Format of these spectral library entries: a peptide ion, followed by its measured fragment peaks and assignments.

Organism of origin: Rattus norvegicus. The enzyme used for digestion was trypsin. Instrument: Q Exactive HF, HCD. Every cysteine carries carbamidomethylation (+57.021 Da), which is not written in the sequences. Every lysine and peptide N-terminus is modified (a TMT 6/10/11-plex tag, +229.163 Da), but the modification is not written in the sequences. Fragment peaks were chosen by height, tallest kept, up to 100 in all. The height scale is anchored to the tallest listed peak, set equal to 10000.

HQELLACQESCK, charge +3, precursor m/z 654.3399
101.072 1507 <imm. Q> | 102.055 535 <imm. E>
110.072 528 <imm. H> | 133.043 2915 <imm. C(cam)>
136.076 513 | 157.918 453
160.743 535 | 175.119 1823
178.066 845 | 190.175 407
230.171 3826 <whole tag> | 232.075 1462 <int. AC>
241.081 448 | 248.152 860 <b2++>
248.181 4519 | 258.108 905 <int. QE>
268.658 610 <y2++> | 289.096 1902 <int. CQ>
298.671 567 | 301.208 546
304.300 1187 | 312.175 704 <y3++>
312.670 4836 <b3++> | 332.096 633
346.207 752 | 355.214 2080
358.228 701 | 360.135 470 <int. ACQ>
367.230 1655 <b1> | 369.211 7986 <b4++>
376.277 5466 <y1> | 411.754 974
418.141 1056 <int. CQE> | 425.752 3035 <b5++>
431.720 660 <y5-H2O++> | 461.270 1981 <b6++>
489.274 764 | 495.286 1210 <b2>
536.306 5085 <y2> | 553.264 512
601.340 594 | 602.290 535
603.319 1723 | 623.340 10000 <y3>
624.335 5887 <b3> | 632.683 563
634.348 467 | 645.884 794
694.725 767 | 709.419 579 <a4>
734.373 972 <y4-H2O> | 737.417 6177 <b4>
742.354 828 | 752.381 6388 <y4>
792.477 911 | 845.395 647
850.502 4987 <b5> | 856.919 972
863.414 2149 <y5-NH3> | 879.424 740
880.439 2643 <y5> | 901.438 524
921.541 4487 <b6> | 969.491 1025
970.494 1050 | 1040.466 1292 <y6>
1081.571 921 <b7> | 1083.560 601
1111.499 1418 <y7> | 1150.624 1107
1151.622 1309 | 1153.634 538
Confidence: 0.99

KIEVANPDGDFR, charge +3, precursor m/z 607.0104
109.960 307 | 110.072 749
112.157 260 | 120.081 1075 <imm. F>
136.076 1923 | 138.055 322
158.093 293 <y1-NH3> | 175.119 1276 <y1>
175.157 337 | 216.613 510
216.641 2900 | 216.675 686
216.698 345 | 230.171 2166 <whole tag>
248.182 485 | 294.219 327 <b1++>
296.243 296 | 304.291 589
305.159 536 <y2-NH3> | 312.353 269
322.188 10000 <y2> | 350.762 362 <b2++>
353.663 384 <y6++> | 361.723 444
367.230 394 | 376.274 597
385.134 783 <int. PDGD> | 401.284 444
411.029 317 | 415.280 1864 <b3++>
433.299 905 | 435.244 762
450.817 425 | 452.320 338
456.244 324 | 463.753 1146
464.818 803 <b4++> | 480.315 1058
486.333 392 | 490.318 2830
494.236 1598 <y4> | 500.335 1096 <b5++>
500.830 477 | 531.287 652
536.276 381 | 547.292 354
557.354 1898 <b6++> | 593.397 839
601.344 1422 <prec-NH3+++> | 602.012 386
618.383 1552 | 663.394 1199 <b8++>
696.429 341 | 706.315 977 <y6>
722.439 686 | 731.461 609
749.420 2996 <b10++> | 758.047 333
820.362 357 <y7> | 830.937 549
831.441 1206 | 891.394 415 <y8>
926.493 892 | 1089.553 411
1113.690 695 <b6>
Confidence: 0.99